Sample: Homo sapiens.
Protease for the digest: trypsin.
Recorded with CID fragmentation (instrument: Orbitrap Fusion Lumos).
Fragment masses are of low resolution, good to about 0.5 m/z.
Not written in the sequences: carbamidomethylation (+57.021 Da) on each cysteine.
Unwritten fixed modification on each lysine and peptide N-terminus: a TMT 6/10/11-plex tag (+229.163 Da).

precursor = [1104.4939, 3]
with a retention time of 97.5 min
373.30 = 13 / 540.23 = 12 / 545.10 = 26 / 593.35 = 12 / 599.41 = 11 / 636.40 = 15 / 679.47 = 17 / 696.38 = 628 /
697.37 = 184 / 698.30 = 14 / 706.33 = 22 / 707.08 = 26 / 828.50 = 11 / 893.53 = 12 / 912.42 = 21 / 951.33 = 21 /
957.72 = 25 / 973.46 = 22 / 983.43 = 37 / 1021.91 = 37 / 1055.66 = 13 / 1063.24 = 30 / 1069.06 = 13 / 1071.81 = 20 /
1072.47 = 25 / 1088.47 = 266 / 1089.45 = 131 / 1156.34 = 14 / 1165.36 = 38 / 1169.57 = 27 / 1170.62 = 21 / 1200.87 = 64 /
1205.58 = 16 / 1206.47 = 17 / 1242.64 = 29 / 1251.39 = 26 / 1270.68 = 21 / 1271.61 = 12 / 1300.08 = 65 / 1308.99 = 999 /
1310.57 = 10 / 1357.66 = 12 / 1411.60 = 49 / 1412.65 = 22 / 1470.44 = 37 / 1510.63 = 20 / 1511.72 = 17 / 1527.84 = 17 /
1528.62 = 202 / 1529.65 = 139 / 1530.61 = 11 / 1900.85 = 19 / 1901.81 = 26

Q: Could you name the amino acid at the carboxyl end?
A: R, that is, arginine.

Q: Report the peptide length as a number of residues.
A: It contains 26 residues.

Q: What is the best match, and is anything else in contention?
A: ETCSHEDPPEPFEEQTWATDPPEPTR
Confidence in the match: very strong, 99%

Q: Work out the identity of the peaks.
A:
mz,ion
696.38,y6+
697.37,y6+ M+1
706.33,b10++
912.42,y8+
957.72,b14++
973.46,b6+
983.43,y9+
1021.91,b15++
1088.47,b7+
1089.45,b7+ M+1
1169.57,y10+
1170.62,y10+ M+1
1200.87,b18++
1251.39,b19++
1270.68,y11+
1271.61,y11+ M+1
1308.99,b20++
1411.60,b10+
1412.65,b10+ M+1
1470.44,b23++
1900.85,y16+
1901.81,y16+ M+1

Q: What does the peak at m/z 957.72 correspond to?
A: The signal at m/z 957.72 is annotated b14++: the first 14 residues (ETCSHEDPPEPFEE), charge 2+.